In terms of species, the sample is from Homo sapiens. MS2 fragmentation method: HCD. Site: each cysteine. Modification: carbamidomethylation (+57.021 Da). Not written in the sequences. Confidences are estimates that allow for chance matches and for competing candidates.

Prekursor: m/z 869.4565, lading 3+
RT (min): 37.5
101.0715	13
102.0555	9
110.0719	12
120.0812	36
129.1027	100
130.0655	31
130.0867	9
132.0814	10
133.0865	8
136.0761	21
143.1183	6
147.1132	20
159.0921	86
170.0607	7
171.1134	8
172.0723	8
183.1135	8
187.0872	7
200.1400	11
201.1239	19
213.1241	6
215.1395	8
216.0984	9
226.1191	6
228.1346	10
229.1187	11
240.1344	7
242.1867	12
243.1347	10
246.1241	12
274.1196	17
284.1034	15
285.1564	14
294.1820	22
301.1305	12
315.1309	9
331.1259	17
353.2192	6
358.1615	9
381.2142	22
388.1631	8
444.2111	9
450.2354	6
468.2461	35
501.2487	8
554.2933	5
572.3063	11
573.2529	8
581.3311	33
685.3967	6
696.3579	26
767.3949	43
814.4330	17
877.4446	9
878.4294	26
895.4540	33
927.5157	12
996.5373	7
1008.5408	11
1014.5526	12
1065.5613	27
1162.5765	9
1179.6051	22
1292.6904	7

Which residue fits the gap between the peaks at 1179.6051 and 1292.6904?
A residue mass of 113.0841, that of leucine or isoleucine (L/I), matches the observed gap of 113.0853.

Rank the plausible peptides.
LKSQDLELSWNLNGLQADLSSFK
Estimated probability: 99%

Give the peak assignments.
immonium Q = 101.0715, immonium E = 102.0555, immonium F = 120.0812, y1-H2O = 129.1027, y1-NH3 = 130.0867, GL-CO internal = 143.1183, y1 = 147.1132, immonium W = 159.0921, GL internal = 171.1134, NG internal = 172.0723, LS-H2O internal = 183.1135, NL-CO internal = 200.1400, LS internal = 201.1239, LE-CO internal = 215.1395, SQ internal = 216.0984, NL internal = 228.1346, DL internal = 229.1187, b2 = 242.1867, LE internal = 243.1347, SW-CO internal = 246.1241, SW internal = 274.1196, LNG internal = 285.1564, y2 = 294.1820, WN internal = 301.1305, QAD internal = 315.1309, SQD internal = 331.1259, DLE internal = 358.1615, y3 = 381.2142, SWN internal = 388.1631, SQDL internal = 444.2111, y4-H2O = 450.2354, y4 = 468.2461, LSWN internal = 501.2487, b5-H2O = 554.2933, b5 = 572.3063, y5 = 581.3311, b6 = 685.3967, y6 = 696.3579, y7 = 767.3949, b7 = 814.4330, y8-H2O = 877.4446, y8-NH3 = 878.4294, y8 = 895.4540, b8 = 927.5157, b9-H2O = 996.5373, y9 = 1008.5408, b9 = 1014.5526, y10 = 1065.5613, y11-NH3 = 1162.5765, y11 = 1179.6051, y12 = 1292.6904

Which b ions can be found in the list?
b2, b5, b6, b7, b8 and b9.